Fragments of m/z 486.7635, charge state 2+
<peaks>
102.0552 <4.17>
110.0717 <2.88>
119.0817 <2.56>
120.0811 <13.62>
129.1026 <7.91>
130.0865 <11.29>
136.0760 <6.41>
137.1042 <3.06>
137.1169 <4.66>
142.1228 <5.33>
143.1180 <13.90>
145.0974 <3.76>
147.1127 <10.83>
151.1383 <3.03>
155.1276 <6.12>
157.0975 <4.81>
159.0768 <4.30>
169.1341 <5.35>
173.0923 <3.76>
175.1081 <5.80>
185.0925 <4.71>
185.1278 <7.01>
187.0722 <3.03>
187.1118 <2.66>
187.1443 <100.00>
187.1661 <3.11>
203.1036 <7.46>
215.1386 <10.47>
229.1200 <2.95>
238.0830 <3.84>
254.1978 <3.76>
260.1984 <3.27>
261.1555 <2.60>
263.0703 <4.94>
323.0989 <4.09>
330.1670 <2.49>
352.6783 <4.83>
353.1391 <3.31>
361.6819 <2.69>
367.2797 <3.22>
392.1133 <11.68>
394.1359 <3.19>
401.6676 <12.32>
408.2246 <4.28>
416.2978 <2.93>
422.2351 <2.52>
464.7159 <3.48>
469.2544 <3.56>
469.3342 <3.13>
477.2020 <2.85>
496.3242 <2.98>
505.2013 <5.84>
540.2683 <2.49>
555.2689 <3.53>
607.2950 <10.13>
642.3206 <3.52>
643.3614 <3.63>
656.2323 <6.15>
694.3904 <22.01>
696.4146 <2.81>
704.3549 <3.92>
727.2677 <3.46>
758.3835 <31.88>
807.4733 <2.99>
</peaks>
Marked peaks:
155.1276: y1 +K[Label:13C(6)15N(2)]
254.1978: y2 +V
367.2797: y3 +L
496.3242: y4 +E
643.3614: y5 +M[Oxidation]
758.3835: y6 +D
215.1386: b2 +TI
330.1670: b3 +D
477.2020: b4 +M[Oxidation]
137.1169: y1-H2O
694.3904: y6-CH4SO
807.4733: y7-CH4SO
187.1443: a2
392.1133: int(DM[Oxidation]E)
505.2013: int(IDM[Oxidation]E)
102.0552: imm E
Call: TIDM[Oxidation]ELVK[Label:13C(6)15N(2)] (very strong)
PTMs: oxidation on M4 and a heavy SILAC label on K8 | Chemical formula: C35[13C]6H73N7[15N]2O15S | Precursor error: +3.7 ppm | Matched intensity: 48% | Bond coverage: 6 of 7 | From protein: Transforming growth factor beta-1 proprotein (TGFB1, P01137) | Organism: Homo sapiens | Observed mass: 971.512 Da

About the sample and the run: Taxonomy: Homo sapiens. Sample conditions: strain: HAP1; material: cells; dose: 5 µM; time: 4 hours; extract: diGly (ubiquitin remnant) peptide enrichment. Digested with trypsin. Recorded with HCD fragmentation (instrument: Q Exactive Plus).